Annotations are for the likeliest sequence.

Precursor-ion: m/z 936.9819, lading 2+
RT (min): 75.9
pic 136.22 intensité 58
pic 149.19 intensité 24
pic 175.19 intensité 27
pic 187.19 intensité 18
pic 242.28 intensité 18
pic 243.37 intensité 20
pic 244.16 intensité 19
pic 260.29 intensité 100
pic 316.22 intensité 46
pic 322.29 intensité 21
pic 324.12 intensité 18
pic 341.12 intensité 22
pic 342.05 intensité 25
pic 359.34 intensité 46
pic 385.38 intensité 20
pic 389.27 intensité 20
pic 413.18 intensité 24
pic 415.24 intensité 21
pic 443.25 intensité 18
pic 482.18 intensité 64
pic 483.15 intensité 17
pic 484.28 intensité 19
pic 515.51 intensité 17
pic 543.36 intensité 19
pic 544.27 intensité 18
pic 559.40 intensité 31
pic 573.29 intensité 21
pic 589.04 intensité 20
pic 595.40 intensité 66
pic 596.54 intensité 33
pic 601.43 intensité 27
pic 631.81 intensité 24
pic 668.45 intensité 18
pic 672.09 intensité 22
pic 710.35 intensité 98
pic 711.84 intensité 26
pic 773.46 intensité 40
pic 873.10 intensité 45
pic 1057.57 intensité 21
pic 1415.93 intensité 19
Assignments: none
Putative peptide: unassigned
Precursor neutral mass: 1871.949 Da

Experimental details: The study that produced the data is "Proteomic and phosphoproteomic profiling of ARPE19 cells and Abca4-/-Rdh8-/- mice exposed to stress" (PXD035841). Organisms in this study: Homo sapiens and Mus musculus. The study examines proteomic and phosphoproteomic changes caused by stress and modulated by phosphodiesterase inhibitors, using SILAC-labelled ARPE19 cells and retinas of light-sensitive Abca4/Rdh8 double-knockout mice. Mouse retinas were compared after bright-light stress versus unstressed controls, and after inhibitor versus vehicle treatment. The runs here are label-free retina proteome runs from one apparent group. The proteins had been digested by trypsin. Instrument and fragmentation method: Orbitrap Fusion Lumos, HCD. MS2 resolution: low (0.5 m/z tolerance).